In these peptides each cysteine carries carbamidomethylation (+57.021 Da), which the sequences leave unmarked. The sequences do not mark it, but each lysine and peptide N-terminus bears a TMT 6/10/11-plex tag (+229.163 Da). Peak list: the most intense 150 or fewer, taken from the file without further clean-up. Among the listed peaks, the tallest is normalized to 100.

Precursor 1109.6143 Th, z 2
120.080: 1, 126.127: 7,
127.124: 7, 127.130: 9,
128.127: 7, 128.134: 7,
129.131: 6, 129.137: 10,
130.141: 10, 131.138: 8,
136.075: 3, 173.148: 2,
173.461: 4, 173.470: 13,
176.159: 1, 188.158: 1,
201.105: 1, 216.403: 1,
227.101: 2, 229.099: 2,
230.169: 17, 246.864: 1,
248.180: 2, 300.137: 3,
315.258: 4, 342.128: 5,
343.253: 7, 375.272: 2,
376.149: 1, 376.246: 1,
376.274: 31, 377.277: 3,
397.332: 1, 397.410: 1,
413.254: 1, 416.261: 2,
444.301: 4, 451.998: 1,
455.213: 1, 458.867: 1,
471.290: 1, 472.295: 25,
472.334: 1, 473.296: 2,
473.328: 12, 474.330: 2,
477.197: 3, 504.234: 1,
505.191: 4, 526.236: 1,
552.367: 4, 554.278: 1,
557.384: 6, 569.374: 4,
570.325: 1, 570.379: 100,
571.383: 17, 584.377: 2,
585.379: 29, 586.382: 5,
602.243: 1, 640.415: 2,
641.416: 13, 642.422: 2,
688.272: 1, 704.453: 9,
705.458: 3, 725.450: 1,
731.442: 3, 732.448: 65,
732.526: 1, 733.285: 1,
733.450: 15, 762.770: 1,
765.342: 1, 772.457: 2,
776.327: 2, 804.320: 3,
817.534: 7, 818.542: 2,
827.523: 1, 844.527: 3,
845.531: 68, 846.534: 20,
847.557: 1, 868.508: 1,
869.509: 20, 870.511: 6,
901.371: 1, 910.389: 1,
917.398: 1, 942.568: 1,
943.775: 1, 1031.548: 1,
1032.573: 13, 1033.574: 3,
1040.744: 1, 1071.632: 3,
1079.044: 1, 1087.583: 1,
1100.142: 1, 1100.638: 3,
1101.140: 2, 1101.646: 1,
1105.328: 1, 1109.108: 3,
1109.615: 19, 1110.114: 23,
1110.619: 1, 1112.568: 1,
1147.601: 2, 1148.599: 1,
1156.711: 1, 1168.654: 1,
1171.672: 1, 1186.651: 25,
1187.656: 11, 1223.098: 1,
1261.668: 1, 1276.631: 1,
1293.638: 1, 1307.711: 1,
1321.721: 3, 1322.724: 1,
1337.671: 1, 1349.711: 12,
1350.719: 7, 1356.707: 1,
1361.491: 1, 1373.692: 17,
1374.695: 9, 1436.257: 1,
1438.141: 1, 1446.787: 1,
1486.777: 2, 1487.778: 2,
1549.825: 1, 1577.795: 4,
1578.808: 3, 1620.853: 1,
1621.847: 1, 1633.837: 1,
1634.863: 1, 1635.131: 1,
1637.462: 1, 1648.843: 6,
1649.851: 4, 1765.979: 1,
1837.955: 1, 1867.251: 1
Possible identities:
1. LELFLPEDYPMAPPK (prob. 99%)
Molecular formula: C100[13C]8H166N18[15N]2O27S
Calculated monoisotopic mass: 2217.2161 Da
Precursor mass error: -0.9 ppm
Matched intensity: 88%
Backbone bonds with an ion: 14 of 14
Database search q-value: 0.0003
Species: Chaetomium thermophilum
Precursor neutral mass: 2217.214 Da
Order not fixed by the main ion series: none
Assigned peaks: 120.080 imm F, 126.127 tag reporter, 127.124 tag reporter, 127.130 tag reporter, 128.127 tag reporter, 128.134 tag reporter, 129.131 tag reporter, 129.137 tag reporter, 130.141 tag reporter, 131.138 tag reporter, 136.075 imm Y, 201.105 internal PM-CO, 227.101 internal PE, 229.099 internal PM, 230.169 cleaved tag, 300.137 internal PMA, 315.258 a1+, 342.128 internal PED, 343.253 b1+, 376.149 internal DYP, 376.274 y1+, 377.277 y1+ 13C, 444.301 a2+, 455.213 internal LPED, 472.295 b2+, 473.296 b2+ 13C, 473.328 y2+, 474.330 y2+ 13C, 505.191 internal PEDY, 552.367 y3-H2O+, 557.384 a3+, 570.379 y3+, 571.383 y3+ 13C, 585.379 b3+, 586.382 b3+ 13C, 602.243 internal PEDYP, 641.416 y4+, 642.422 y4+ 13C, 704.453 a4+, 705.458 a4+ 13C, 732.448 b4+, 733.285 internal PEDYPM, 733.450 b4+ 13C, 772.457 y5+, 817.534 a5+, 818.542 a5+ 13C, 827.523 b5-H2O+, 845.531 b5+, 846.534 b5+ 13C, 869.509 y6+, 870.511 y6+ 13C, 1032.573 y7+, 1033.574 y7+ 13C, 1071.632 b7+, 1109.615 precursor++, 1110.114 precursor++ 13C, 1110.619 precursor++ 13C2, 1147.601 y8+, 1148.599 y8+ 13C, 1186.651 b8+, 1187.656 b8+ 13C, 1276.631 y9+, 1321.721 a9+, 1322.724 a9+ 13C, 1349.711 b9+, 1350.719 b9+ 13C, 1373.692 y10+, 1374.695 y10+ 13C, 1486.777 y11+, 1487.778 y11+ 13C, 1577.795 b11+, 1578.808 b11+ 13C, 1620.853 a12+, 1621.847 a12+ 13C, 1633.837 y12+, 1648.843 b12+, 1649.851 b12+ 13C

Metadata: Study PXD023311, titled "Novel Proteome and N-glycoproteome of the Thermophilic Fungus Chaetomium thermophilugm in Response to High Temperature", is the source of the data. The material is from Thermochaetoides thermophila. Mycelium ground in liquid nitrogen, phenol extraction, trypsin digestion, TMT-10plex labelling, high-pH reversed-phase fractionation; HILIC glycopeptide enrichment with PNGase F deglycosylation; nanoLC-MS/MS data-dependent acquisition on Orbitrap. The proteins had been digested by trypsin. The fragmentation method was HCD, and the measurements were made on Q Exactive Plus.